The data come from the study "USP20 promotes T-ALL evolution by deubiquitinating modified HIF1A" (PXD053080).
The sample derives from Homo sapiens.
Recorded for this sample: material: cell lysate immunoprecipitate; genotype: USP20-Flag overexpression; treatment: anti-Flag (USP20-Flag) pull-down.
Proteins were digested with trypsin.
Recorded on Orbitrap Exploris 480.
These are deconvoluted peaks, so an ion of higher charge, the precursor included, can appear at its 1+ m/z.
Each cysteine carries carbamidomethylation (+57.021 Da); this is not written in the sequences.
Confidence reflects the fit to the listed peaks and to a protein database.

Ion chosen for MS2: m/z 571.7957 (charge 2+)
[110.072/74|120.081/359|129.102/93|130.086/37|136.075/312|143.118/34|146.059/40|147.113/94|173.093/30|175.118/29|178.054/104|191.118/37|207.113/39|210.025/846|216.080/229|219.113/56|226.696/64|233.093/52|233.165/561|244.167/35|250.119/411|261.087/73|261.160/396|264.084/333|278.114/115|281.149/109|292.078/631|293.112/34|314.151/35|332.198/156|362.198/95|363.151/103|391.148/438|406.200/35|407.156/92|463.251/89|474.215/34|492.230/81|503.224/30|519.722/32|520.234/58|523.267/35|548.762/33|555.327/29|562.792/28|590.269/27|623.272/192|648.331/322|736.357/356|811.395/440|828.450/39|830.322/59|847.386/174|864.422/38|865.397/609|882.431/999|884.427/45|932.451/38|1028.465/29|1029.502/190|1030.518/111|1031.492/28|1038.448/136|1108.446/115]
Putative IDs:
- IFAYGQTGTGK - secure
PTMs: none; Formula: C52H79N13O16; Calculated mass: 1141.5768 Da; Error: +0.1 ppm; Backbone bonds with an ion: 6 of 10; Residues whose order the peaks leave open: G5-Q6, T7-G10
Matched peaks:
- imm F, 120.081
- y1-H2O, 129.102
- y1-NH3, 130.086
- imm Y, 136.075
- y1, 147.113
- FA-CO internal, 191.118
- FA internal, 219.113
- a2, 233.165
- b2, 261.160
- b3, 332.198
- y8 2+, 406.200
- y5, 463.251
- p-H2O 2+, 562.792
- y7, 648.331
- y8, 811.395
- y9-H2O, 864.422
- y9-NH3, 865.397
- y9, 882.431
- y10, 1029.502